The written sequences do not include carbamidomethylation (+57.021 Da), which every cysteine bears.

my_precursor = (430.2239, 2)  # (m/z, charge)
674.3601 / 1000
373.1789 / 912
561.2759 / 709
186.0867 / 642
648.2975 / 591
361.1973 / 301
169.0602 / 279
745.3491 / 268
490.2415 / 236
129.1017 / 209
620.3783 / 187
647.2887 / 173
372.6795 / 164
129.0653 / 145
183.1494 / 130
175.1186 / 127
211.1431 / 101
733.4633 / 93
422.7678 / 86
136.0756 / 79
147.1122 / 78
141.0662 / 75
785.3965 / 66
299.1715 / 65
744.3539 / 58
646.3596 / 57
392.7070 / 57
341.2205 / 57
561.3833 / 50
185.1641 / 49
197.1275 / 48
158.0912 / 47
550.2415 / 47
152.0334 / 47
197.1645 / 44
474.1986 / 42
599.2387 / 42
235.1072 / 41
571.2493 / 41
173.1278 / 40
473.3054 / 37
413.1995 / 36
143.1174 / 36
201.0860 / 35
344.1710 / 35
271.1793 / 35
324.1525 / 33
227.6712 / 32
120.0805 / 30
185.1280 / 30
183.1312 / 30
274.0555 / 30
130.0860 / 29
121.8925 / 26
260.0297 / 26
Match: GQLAEWR
P(correct): 95%
PTMs: none
Molecular formula: C38H58N12O11
Intensity explained: 46%
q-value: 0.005
Protein match: Immunity-related GTPase family Q protein (IRGQ, Q8WZA9)
Organism: Homo sapiens
Precursor neutral mass: 858.433 Da
Residues the ladder does not order: G1-Q2
Fragment matches:
ion	m/z
y1 +R	175.12
y2 +W	361.20
y3 +E	490.24
y4 +A	561.28
y5 +L	674.36
b2 +GQ	186.09
b3 +L	299.17
y2-NH3	344.17
y6-NH3	785.40
y6-H2O^2	392.71
b2-NH3	169.06
a2	158.09
a3	271.18
internal LA	185.13
internal AE	201.09

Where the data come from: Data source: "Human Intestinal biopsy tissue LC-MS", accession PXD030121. Organism: Homo sapiens. Sample details: material: colon biopsy tissue; clinical group: severe ulcerative colitis; treatment: none (no infliximab history). Digestion was done with trypsin. Spectra from Orbitrap Exploris 480, fragmentation method HCD.